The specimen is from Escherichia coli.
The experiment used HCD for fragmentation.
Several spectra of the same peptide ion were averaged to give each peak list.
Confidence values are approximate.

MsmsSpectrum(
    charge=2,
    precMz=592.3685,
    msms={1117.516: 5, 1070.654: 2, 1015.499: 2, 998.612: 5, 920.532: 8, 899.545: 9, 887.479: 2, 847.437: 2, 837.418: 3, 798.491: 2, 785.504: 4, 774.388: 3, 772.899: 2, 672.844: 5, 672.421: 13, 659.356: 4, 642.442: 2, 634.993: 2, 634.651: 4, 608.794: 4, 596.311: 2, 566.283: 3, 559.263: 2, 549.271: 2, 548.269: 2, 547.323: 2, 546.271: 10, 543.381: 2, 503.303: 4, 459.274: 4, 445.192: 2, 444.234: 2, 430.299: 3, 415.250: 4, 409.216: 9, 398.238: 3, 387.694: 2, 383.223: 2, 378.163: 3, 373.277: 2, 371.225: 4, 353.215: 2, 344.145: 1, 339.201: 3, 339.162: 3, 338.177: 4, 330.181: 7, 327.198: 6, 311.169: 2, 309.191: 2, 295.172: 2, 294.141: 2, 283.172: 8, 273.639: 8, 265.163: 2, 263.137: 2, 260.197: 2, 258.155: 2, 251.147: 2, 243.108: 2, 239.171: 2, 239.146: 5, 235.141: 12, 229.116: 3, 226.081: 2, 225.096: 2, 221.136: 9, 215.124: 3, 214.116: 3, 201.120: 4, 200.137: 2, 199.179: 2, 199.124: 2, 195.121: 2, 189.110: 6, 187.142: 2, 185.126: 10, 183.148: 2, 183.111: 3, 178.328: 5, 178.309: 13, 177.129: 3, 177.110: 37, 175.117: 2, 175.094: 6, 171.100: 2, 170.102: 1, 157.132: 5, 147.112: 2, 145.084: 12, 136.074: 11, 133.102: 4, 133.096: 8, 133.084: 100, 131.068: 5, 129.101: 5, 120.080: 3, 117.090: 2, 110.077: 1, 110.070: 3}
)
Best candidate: LAVN[Deamidated]IGLEILK
Confidence in the match: 90%
Theoretical neutral mass: 1182.7224 Da
Matched intensity: 8%
Taxon: Escherichia coli
Assignments:
672.421	y6
185.126	b2
157.132	a2
129.101	y1-H2O
785.504	y7
260.197	y2
147.112	y1
373.277	y3